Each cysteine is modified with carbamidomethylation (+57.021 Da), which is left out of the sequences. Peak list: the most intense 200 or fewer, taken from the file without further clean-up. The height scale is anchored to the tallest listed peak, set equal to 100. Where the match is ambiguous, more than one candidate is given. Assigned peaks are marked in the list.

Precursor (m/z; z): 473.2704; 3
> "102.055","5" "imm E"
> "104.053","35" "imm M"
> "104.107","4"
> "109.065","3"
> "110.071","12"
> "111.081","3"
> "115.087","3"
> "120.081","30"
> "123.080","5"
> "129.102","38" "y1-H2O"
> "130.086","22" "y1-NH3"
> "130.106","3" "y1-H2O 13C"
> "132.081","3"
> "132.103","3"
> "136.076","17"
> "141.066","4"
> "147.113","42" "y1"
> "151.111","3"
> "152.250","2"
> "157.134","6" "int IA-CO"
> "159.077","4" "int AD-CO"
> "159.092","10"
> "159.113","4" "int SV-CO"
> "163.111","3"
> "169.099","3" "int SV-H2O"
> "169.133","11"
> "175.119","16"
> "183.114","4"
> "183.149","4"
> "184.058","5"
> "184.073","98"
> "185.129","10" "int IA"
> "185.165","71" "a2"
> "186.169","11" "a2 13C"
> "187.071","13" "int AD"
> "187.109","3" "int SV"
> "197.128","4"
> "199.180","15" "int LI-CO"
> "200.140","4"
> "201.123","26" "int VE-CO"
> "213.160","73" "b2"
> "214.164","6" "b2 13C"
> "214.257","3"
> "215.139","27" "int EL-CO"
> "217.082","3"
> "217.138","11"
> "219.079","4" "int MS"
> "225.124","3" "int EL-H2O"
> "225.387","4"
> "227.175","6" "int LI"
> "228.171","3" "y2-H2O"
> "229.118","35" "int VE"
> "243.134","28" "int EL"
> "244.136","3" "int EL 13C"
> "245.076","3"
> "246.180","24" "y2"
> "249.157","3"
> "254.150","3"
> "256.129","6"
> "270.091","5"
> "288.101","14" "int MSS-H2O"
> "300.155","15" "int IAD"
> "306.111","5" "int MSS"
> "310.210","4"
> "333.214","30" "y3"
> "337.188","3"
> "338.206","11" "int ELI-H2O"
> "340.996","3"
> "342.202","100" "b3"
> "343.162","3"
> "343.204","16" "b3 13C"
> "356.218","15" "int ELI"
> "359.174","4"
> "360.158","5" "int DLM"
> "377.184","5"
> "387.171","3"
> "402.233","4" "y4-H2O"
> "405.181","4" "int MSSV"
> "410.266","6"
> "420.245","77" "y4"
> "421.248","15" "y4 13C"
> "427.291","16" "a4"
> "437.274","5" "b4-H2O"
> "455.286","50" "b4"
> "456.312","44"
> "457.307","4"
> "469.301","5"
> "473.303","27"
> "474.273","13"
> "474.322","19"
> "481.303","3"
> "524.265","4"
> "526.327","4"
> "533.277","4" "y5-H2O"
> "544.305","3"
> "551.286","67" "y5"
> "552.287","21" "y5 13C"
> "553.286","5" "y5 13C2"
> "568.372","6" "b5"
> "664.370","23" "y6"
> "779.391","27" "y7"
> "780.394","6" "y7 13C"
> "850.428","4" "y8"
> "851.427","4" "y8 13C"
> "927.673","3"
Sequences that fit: {"LVELIADLMSSVK": "99%"}
Modifications: none
Elemental formula: C63H112N14O20S
Monoisotopic mass: 1416.7898 Da
Share of listed intensity explained: 70%
Cleavages seen: 11 of 12
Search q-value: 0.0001
Stretches of unproven order: L1-V2

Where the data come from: Source organism: Neurospora crassa. Conditions of this sample: strain: FGSC 2489; genotype: wild type; medium: Vogel's salts, pre-grown on 2% sucrose; treatment: glucomannodextrins; dose: 2 mM; time: 2 minute. The proteins had been digested by trypsin. For these measurements the instrument was Q Exactive.